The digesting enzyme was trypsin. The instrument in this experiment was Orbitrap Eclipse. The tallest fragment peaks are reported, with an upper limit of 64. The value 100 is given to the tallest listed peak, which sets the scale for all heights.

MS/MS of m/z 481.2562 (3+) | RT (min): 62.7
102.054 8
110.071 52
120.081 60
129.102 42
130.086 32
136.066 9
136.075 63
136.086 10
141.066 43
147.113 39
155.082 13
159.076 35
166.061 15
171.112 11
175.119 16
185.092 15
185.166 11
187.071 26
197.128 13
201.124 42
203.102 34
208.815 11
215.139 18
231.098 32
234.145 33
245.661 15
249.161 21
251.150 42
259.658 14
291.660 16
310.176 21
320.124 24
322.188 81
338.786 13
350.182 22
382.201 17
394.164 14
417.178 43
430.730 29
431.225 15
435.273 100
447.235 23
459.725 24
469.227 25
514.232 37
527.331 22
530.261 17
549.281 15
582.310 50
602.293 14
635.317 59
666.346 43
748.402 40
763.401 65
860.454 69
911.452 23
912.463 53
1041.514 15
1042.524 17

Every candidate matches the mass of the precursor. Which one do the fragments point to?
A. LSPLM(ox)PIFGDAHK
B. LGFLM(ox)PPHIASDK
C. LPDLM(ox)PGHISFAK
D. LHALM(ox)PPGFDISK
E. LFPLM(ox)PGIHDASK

LHALM(ox)PPGFDISK, candidate D.

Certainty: firm
Matched peaks: 110.07: imm H, 120.08: imm F, 129.10: y1-H2O, 130.09: y1-NH3, 147.11: y1, 155.08: internal PG, 201.12: internal IS, 234.15: y2, 251.15: b2, 291.66: b5 2+, 320.12: internal GFD, 322.19: b3, 382.20: y7 2+, 417.18: internal PGFD, 430.73: y8 2+, 435.27: b4, 469.23: internal HALM(ox), 514.23: internal PPGFD, 530.26: internal PGFDI, 582.31: b5, 666.35: y6, 763.40: y7, 860.45: y8